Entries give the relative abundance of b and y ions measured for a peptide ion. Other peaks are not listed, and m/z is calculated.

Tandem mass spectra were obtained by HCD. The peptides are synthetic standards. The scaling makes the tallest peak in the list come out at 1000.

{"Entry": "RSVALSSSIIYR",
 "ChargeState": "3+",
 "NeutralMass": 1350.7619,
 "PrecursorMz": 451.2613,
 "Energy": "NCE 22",
 "peakList": [[175.1190,35,"y(1)"],[226.1368,23,"y(3)++"],[264.1686,11,"b(5)++"],[282.6788,41,"y(4)++"],[307.6847,77,"b(6)++"],[326.1949,44,"y(5)++"],[338.1823,173,"y(2)"],[343.2088,20,"b(3)"],[369.7109,57,"y(6)++"],[394.7167,10,"b(8)++"],[413.2269,34,"y(7)++"],[414.2459,327,"b(4)"],[451.2664,1000,"y(3)"],[527.3300,360,"b(5)"],[564.3504,273,"y(4)"],[614.3621,172,"b(6)"],[651.3824,259,"y(5)"],[701.3940,75,"b(7)"],[738.4145,153,"y(6)"],[788.4261,171,"b(8)"],[825.4465,111,"y(7)"],[901.5101,56,"b(9)"]]}

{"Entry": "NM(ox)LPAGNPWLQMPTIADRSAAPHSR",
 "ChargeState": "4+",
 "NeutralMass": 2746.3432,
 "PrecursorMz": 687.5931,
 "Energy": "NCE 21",
 "peakList": [[175.1190,19,"y(1)"],[262.0856,196,"b(2)"],[375.1697,157,"b(3)"],[460.2444,96,"y(13)+++"],[503.9245,32,"y(14)+++"],[546.6107,46,"y(15)+++"],[584.3054,74,"y(16)+++"],[600.2810,25,"b(6)"],[641.3365,37,"y(12)++"],[678.6828,313,"y(18)+++"],[689.8629,1000,"y(13)++"],[714.3239,265,"b(7)"],[755.3832,336,"y(14)++"],[759.3833,30,"y(21)+++"],[791.7342,310,"y(22)+++"],[811.3767,131,"b(8)"],[819.4125,827,"y(15)++"],[875.9545,407,"y(16)++"],[968.9941,47,"y(17)++"],[997.4560,99,"b(9)"],[1017.5205,43,"y(18)++"],[1110.5400,35,"b(10)"],[1238.5986,31,"b(11)"]]}

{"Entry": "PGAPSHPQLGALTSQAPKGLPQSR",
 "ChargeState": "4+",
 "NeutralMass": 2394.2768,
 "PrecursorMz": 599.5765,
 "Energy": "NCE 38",
 "peakList": [[155.0815,711,"b(2)"],[175.1190,292,"y(1)"],[226.1186,854,"b(3)"],[262.1510,53,"y(2)"],[274.1348,78,"b(6)++"],[386.6905,143,"b(8)++"],[393.2350,110,"y(7)++"],[441.7614,343,"y(8)++"],[477.2800,114,"y(9)++"],[487.2623,634,"y(4)"],[507.2618,271,"b(11)++"],[547.2623,323,"b(6)"],[563.8038,64,"b(12)++"],[584.8253,68,"y(11)++"],[600.3464,938,"y(5)"],[635.3491,152,"y(12)++"],[657.3679,627,"y(6)"],[724.0624,110,"y(21)+++"],[755.9205,112,"y(15)++"],[766.7486,105,"y(23)+++"],[785.4628,167,"y(7)"],[812.4625,274,"y(16)++"],[882.5156,1000,"y(8)"],[925.0181,199,"y(18)++"],[953.5527,281,"y(9)"],[1013.5163,89,"b(11)"],[1081.6113,66,"y(10)"],[1168.6433,113,"y(11)"],[1269.6909,86,"y(12)"]]}

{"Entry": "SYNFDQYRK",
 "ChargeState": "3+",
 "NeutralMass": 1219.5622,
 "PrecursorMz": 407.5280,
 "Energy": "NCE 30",
 "peakList": [[147.1128,53,"y(1)"],[251.1026,92,"b(2)"],[297.6715,76,"y(4)++"],[303.2139,87,"y(2)"],[355.1850,165,"y(5)++"],[365.1456,12,"b(3)"],[428.7192,405,"y(6)++"],[466.2773,210,"y(3)"],[485.7407,488,"y(7)++"],[567.2723,66,"y(8)++"],[594.3358,493,"y(4)"],[709.3628,1000,"y(5)"],[856.4312,304,"y(6)"],[970.4741,64,"y(7)"]]}

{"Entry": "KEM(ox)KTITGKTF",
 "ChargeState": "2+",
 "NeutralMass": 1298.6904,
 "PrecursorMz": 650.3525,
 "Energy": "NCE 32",
 "peakList": [[166.0863,212,"y(1)"],[267.1339,482,"y(2)"],[405.1802,97,"b(3)"],[452.2504,90,"y(4)"],[517.2892,1000,"b(9)++"],[553.2980,169,"y(5)"],[567.8130,764,"b(10)++"],[586.3050,73,"y(10)++"],[747.4069,140,"b(6)"],[848.4546,137,"b(7)"],[895.5247,88,"y(8)"],[905.4761,269,"b(8)"],[1033.5710,188,"b(9)"]]}

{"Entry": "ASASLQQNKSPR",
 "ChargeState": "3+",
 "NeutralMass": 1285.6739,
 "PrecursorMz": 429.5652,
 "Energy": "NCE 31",
 "peakList": [[159.0764,344,"b(2)"],[175.1190,42,"y(1)"],[272.1717,128,"y(2)"],[301.1745,15,"y(5)++"],[359.2037,228,"y(3)"],[365.2037,23,"y(6)++"],[429.2330,163,"y(7)++"],[430.2296,42,"b(5)"],[485.7751,293,"y(8)++"],[487.2987,67,"y(4)"],[529.2911,1000,"y(9)++"],[556.7884,51,"b(11)++"],[564.8096,912,"y(10)++"],[601.3416,170,"y(5)"],[608.3256,553,"y(11)++"],[729.4002,273,"y(6)"],[857.4588,215,"y(7)"],[970.5428,35,"y(8)"],[1057.5748,14,"y(9)"]]}

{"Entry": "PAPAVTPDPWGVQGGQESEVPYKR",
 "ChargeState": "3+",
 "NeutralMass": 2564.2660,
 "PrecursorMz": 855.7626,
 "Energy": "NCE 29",
 "peakList": [[169.0972,765,"b(2)"],[175.1190,182,"y(1)"],[266.1499,61,"b(3)"],[282.1686,39,"y(4)++"],[303.2139,31,"y(2)"],[331.7029,45,"y(5)++"],[337.1870,265,"b(4)"],[436.2554,253,"b(5)"],[439.7402,43,"y(7)++"],[466.2773,48,"y(3)"],[504.2614,42,"y(8)++"],[537.3031,212,"b(6)"],[563.3300,637,"y(4)"],[568.2908,70,"y(9)++"],[596.8015,53,"y(10)++"],[625.3122,110,"y(11)++"],[662.3984,144,"y(5)"],[689.3415,76,"y(12)++"],[738.8757,46,"y(13)++"],[749.3828,98,"b(8)"],[767.3864,124,"y(14)++"],[791.4410,64,"y(6)"],[846.4356,31,"b(9)"],[860.4261,37,"y(15)++"],[878.4730,202,"y(7)"],[908.9525,1000,"y(16)++"],[966.4659,80,"y(17)++"],[1007.5156,191,"y(8)"],[1014.9923,903,"y(18)++"],[1032.5149,29,"b(10)"],[1065.5161,458,"y(19)++"],[1089.5364,69,"b(11)"],[1115.0504,196,"y(20)++"],[1135.5742,40,"y(9)"],[1150.5690,123,"y(21)++"],[1188.6047,38,"b(12)"],[1192.5957,103,"y(10)"],[1199.0953,241,"y(22)++"],[1249.6172,315,"y(11)"],[1377.6757,188,"y(12)"],[1476.7441,26,"y(13)"],[1533.7656,76,"y(14)"],[1816.8977,45,"y(16)"]]}

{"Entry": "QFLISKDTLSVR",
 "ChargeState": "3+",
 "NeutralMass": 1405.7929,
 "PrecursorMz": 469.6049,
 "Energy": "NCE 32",
 "peakList": [[175.1190,204,"y(1)"],[181.1133,9,"y(3)++"],[237.6554,13,"y(4)++"],[274.1874,78,"y(2)"],[276.1343,70,"b(2)"],[288.1792,5,"y(5)++"],[345.6927,3,"y(6)++"],[359.2183,3,"b(6)++"],[361.2194,753,"y(3)"],[389.2183,46,"b(3)"],[409.7402,242,"y(7)++"],[416.7318,3,"b(7)++"],[453.2562,643,"y(8)++"],[474.3035,442,"y(4)"],[502.3024,3,"b(4)"],[509.7982,320,"y(9)++"],[566.3402,198,"y(10)++"],[575.3511,624,"y(5)"],[639.8745,44,"y(11)++"],[690.3781,1000,"y(6)"],[818.4730,122,"y(7)"],[905.5051,359,"y(8)"],[1018.5891,44,"y(9)"]]}